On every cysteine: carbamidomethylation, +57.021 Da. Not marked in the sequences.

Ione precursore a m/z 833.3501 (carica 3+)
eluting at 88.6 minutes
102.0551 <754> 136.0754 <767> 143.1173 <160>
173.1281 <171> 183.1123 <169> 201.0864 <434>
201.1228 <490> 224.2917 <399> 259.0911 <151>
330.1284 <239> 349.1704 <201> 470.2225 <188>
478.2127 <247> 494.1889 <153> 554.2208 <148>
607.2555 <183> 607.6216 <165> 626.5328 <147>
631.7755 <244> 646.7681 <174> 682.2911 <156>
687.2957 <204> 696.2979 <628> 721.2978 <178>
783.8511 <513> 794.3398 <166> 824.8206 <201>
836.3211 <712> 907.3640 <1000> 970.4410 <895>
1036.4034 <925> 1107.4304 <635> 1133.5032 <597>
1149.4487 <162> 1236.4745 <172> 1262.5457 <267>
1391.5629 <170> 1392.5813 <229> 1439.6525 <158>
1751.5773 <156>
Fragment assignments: 349.1704 = y3; 478.2127 = y4; 607.2555 = y5; 721.2978 = y6; 836.3211 = y7; 907.3640 = y8; 1036.4034 = y9; 1107.4304 = y10; 554.2208 = y10(2+); 1236.4745 = y11; 1149.4487 = y20(2+); 201.1228 = b2; 970.4410 = b9; 1133.5032 = b10; 1262.5457 = b11; 631.7755 = b11(2+); 696.2979 = b12(2+); 183.1123 = b2-H2O; 687.2957 = b12-H2O(2+); 173.1281 = a2; 201.0864 = internal-EA; 259.0911 = internal-EE; 330.1284 = internal-EEA; 102.0551 = immonium E; 136.0754 = immonium Y
Likeliest peptide: VTETSSHDIYEEAEADNEESDK (firm, 99%)
Mods: none
Precursor mass error: +1.3 ppm
Explained intensity: 77%
Protein match: MAP7 domain-containing protein 3 (MAP7D3, Q8IWC1)
Protein positions: 732-753
Species: Homo sapiens
Observed mass: 2497.028 Da

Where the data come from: Sampled organism(s): Homo sapiens. The proteins had been digested by trypsin. The fragments were produced by HCD.